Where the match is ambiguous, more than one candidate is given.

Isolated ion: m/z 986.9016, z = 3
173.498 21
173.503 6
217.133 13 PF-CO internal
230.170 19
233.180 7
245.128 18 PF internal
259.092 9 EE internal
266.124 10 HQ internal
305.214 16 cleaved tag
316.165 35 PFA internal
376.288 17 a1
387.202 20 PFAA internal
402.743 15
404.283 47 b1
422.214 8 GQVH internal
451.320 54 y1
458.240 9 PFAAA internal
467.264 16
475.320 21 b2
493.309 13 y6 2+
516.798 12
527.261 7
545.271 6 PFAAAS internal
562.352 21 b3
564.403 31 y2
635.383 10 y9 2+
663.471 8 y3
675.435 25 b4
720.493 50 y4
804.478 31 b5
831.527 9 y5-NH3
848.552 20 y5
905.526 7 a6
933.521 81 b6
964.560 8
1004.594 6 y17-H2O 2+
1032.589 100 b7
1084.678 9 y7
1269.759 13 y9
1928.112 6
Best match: [TMTpro]-VASLEEVPFAAASIGQVHQGVLK[TMTpro]
Estimated confidence: 99%
Modified residues: a TMTpro tag on the N-terminus and a TMTpro tag on K23
Precursor error: -0.2 ppm
Bond coverage: 15 of 22
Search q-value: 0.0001
From protein: Atypical kinase COQ8B, mitochondrial (Coq8b, Q6AY19)
Position in protein: 203-225
Species: Rattus norvegicus
Order not shown by the fragments: P8-I14, G15-Q16

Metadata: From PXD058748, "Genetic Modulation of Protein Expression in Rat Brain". Origin (species): Rattus norvegicus. The sample: material: whole brain. Proteins were cut into peptides with trypsin. Instrument: Orbitrap Fusion, HCD.